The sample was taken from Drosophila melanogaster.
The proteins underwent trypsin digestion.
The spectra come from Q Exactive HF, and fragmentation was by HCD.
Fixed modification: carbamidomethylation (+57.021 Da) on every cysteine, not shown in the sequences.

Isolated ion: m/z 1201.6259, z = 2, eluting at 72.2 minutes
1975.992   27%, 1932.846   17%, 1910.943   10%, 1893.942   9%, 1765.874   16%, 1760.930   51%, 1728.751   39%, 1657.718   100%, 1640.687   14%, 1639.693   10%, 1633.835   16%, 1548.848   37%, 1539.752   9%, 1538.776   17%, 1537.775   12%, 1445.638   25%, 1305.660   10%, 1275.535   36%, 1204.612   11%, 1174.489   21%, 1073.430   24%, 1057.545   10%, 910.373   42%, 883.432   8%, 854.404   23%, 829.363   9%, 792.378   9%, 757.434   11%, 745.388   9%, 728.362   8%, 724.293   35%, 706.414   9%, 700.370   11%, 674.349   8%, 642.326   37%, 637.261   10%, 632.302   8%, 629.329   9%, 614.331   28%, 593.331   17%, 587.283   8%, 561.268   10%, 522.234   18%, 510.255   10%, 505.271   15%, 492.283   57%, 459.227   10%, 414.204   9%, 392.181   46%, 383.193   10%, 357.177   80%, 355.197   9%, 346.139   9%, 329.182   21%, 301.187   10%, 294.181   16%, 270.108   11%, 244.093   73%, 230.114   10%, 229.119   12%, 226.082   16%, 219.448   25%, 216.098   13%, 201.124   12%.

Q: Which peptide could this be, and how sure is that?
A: DIYLHPDPFSVQNGLLTPTFK
Estimated confidence: 99%

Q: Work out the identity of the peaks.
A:
a2 201.124
b2 229.119
y2 294.181
b3 392.181
y4 492.283
b4 505.271
y5 593.331
a5 614.331
b5 642.326
y6 706.414
b14²⁺ 792.378
b7 854.404
y14 1548.848
y16 1760.930
b17-NH3 1893.942
Likely interfering peptide: NEILGFAPDGITTYWSDNCTK [z=2] - b2 244.093, b3 357.177, y4 522.234, y5 637.261, b6 674.349, y6 724.293, b7 745.388, y7 910.373, y8 1073.430, y9 1174.489, y10 1275.535, y12 1445.638, y14 1657.718, y15 1728.751, y17 1932.846